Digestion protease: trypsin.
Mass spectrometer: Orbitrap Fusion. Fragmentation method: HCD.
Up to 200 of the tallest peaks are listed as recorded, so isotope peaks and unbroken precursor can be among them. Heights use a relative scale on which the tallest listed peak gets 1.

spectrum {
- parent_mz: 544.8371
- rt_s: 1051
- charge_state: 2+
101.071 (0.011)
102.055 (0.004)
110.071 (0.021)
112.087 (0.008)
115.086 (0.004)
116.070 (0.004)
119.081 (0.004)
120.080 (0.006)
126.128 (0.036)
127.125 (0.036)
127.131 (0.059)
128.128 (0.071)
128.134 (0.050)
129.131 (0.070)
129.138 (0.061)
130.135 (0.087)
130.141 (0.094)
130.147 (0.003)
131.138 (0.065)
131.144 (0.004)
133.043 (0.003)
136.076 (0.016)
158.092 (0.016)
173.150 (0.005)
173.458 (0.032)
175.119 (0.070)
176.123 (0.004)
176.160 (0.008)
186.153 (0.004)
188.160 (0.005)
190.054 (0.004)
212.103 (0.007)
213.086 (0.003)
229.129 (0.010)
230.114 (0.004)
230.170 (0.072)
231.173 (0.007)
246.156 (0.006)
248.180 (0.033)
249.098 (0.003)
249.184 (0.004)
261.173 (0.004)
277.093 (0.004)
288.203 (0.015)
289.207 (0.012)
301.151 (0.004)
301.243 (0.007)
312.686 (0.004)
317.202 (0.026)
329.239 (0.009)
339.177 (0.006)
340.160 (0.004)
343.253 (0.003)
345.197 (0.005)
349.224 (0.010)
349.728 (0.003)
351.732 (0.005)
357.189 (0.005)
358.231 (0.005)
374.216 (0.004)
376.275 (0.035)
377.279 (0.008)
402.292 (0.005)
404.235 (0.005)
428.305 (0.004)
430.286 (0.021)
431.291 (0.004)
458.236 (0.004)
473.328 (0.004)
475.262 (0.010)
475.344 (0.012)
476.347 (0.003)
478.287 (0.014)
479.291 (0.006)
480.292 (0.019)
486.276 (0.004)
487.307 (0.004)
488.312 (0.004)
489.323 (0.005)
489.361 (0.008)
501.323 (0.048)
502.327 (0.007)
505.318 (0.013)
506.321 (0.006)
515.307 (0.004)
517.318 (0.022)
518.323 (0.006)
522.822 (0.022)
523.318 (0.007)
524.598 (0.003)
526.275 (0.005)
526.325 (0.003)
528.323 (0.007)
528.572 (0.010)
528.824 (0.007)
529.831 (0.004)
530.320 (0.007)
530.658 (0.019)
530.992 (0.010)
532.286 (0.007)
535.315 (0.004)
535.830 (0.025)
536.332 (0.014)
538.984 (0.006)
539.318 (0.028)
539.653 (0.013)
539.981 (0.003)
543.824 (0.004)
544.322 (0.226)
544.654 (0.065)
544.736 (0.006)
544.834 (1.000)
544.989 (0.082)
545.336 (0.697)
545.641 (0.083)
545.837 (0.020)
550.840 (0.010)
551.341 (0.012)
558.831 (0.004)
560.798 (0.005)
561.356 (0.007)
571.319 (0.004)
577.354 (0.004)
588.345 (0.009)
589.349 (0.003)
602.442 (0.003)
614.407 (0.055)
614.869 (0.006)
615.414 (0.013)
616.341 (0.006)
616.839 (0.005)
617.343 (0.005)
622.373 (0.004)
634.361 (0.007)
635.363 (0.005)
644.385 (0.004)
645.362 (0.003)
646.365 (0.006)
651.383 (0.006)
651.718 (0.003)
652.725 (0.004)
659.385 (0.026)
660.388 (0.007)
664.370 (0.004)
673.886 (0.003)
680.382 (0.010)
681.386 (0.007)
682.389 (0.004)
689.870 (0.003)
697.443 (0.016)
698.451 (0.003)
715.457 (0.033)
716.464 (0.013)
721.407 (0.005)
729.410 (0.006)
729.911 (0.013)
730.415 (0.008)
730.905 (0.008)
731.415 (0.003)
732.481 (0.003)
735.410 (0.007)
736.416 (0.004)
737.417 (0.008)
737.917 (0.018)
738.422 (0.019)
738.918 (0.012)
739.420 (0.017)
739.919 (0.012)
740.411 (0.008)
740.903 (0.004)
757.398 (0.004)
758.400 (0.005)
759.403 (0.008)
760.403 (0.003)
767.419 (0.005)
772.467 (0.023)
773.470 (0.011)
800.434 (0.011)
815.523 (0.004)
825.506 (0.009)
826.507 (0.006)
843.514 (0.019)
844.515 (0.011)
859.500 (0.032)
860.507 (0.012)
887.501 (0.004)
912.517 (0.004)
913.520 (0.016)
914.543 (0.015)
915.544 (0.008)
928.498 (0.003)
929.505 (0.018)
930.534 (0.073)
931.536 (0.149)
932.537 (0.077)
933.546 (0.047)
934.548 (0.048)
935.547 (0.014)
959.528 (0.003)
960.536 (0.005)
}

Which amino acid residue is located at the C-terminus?
The residue is arginine (R).

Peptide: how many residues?
A total of 8 residues.

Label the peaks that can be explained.
101.071 imm(Q), 112.087 imm(R-NH3), 126.128 tag reporter, 127.125 tag reporter, 127.131 tag reporter, 128.128 tag reporter, 128.134 tag reporter, 129.131 tag reporter, 129.138 tag reporter, 130.135 tag reporter, 130.141 tag reporter, 130.147 tag reporter, 131.138 tag reporter, 131.144 tag reporter, 158.092 y1-NH3, 175.119 y1, 176.123 y1 13C, 229.129 y2-NH3, 230.170 tag ion, 231.173 tag ion 13C, 246.156 y2, 301.151 internal TQA, 317.202 b1, 357.189 y3-NH3, 374.216 y3, 402.292 a2, 430.286 b2, 431.291 b2 13C, 458.236 y4-NH3, 473.328 a3, 475.262 y4, 501.323 b3, 502.327 b3 13C, 535.830 parent-H2O++, 536.332 parent-H2O++ 13C, 544.834 parent++, 545.336 parent++ 13C, 545.837 parent++ 13C2, 571.319 y5-NH3, 588.345 y5, 589.349 y5 13C, 614.407 b4, 615.414 b4 13C, 659.385 y6, 660.388 y6 13C, 697.443 b5-H2O, 698.451 b5-H2O 13C, 715.457 b5, 716.464 b5 13C, 772.467 y7, 773.470 y7 13C, 815.523 a6, 825.506 b6-H2O, 826.507 b6-H2O 13C, 843.514 b6, 844.515 b6 13C, 914.543 b7, 915.544 b7 13C

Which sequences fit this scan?
[+229.1629]-SIALTQAR
Confidence: 0.99

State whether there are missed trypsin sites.
No missed cleavages.

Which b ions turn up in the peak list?
b1, b2, b3, b4, b5, b6 and b7.